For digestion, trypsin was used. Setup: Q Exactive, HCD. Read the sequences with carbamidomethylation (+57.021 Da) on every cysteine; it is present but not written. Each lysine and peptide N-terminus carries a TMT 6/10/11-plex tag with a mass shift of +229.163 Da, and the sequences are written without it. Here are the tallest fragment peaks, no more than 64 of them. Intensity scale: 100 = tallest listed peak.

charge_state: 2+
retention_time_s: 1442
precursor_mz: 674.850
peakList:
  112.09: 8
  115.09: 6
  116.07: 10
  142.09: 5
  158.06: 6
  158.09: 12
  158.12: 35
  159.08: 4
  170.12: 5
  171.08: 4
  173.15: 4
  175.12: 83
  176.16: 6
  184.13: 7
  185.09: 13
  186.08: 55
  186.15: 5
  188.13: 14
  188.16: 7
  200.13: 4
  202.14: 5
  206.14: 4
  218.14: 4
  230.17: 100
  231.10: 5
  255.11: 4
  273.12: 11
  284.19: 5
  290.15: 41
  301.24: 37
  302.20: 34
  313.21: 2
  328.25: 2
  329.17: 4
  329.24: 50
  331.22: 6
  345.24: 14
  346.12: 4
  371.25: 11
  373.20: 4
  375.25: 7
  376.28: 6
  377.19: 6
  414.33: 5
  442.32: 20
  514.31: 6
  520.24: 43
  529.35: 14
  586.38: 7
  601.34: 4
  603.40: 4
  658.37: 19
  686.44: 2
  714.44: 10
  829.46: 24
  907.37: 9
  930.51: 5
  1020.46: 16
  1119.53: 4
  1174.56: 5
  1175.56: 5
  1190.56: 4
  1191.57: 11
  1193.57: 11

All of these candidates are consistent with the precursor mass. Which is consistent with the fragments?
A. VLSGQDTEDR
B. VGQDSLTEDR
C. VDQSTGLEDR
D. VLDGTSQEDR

Best fit: A
The b and y ion matches total 12 for A, 9 for B, 6 for C and 8 for D.

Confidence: 0.99
Peak annotations: 175.12 y1 +R | 290.15 y2 +D | 520.24 y4 +TE | 907.37 y8 | 1020.46 y9 +L | 329.24 b1 +V | 442.32 b2 +L | 529.35 b3 +S | 586.38 b4 +G | 714.44 b5 +Q | 829.46 b6 +D | 930.51 b7 +T | 158.09 y1-NH3 | 273.12 y2-NH3 | 301.24 a1 | 414.33 a2 | 686.44 a5 | 231.10 int(TE) | 346.12 int(DTE) | 112.09 immonium R-NH3 | 230.17 tag ion